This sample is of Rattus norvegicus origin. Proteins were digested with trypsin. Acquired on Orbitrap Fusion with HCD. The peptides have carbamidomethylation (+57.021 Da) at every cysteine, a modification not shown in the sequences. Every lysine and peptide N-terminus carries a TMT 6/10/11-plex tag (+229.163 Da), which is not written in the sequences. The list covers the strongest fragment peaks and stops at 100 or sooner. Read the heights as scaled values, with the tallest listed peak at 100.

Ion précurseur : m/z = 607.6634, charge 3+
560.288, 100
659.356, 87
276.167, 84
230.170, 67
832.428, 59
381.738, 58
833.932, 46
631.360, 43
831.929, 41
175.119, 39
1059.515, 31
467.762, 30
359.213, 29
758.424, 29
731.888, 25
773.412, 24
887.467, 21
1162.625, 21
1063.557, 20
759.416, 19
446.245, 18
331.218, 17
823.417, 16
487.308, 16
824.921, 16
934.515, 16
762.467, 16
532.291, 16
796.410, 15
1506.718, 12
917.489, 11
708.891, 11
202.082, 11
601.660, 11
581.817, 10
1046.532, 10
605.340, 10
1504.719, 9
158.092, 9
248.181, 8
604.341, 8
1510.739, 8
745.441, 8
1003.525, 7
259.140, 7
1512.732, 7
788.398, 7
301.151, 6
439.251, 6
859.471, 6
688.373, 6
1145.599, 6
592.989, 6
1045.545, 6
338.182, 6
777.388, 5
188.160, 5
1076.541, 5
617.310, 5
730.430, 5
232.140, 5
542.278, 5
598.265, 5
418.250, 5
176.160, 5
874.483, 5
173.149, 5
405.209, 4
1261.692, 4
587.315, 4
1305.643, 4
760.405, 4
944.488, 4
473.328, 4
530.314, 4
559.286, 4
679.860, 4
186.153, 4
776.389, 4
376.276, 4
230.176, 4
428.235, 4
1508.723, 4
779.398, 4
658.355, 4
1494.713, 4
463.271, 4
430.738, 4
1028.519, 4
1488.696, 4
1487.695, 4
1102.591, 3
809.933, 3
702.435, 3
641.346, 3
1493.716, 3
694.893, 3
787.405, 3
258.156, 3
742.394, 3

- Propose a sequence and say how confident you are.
  ESNVVEGDKETR (99%)

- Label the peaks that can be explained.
  560.288,b3
659.356,b4
276.167,y2
230.170,intact tag
381.738,y4++
631.360,a4
175.119,y1
1059.515,b8
467.762,y6++
359.213,b1
758.424,b5
731.888,y11++
773.412,b10++
887.467,b6
1162.625,y8
1063.557,y7
446.245,b2
331.218,a1
487.308,int KE
934.515,y6
762.467,y4
917.489,y6-NH3
708.891,b9++
202.082,int SN
601.660,p-H2O+++
581.817,y8++
1046.532,y7-NH3
158.092,y1-NH3
745.441,y4-NH3
259.140,y2-NH3
301.151,int SNV
439.251,y5++
859.471,a6
688.373,y10++
1145.599,y8-NH3
1045.545,y7-H2O
730.430,a5
542.278,b3-H2O
418.250,a2
405.209,y3
1261.692,y9
944.488,b7
530.314,int GDK
679.860,y10-NH3++
428.235,b2-H2O
430.738,y5-NH3++
641.346,b4-H2O
258.156,y2-H2O

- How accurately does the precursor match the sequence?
  The theoretical m/z is 607.6633, which gives an error of +0.1 ppm.

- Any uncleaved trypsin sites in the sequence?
  Yes, 1; the enzyme did not cut after K9.

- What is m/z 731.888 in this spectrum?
  For m/z 731.888, the assignment is y11++: the last 11 residues (SNVVEGDKETR), charge 2+.

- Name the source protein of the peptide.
  Voltage-dependent N-type calcium channel subunit alpha-1B (Cacna1b, Q02294), residues 1005 to 1016 (shared; other genes: 1).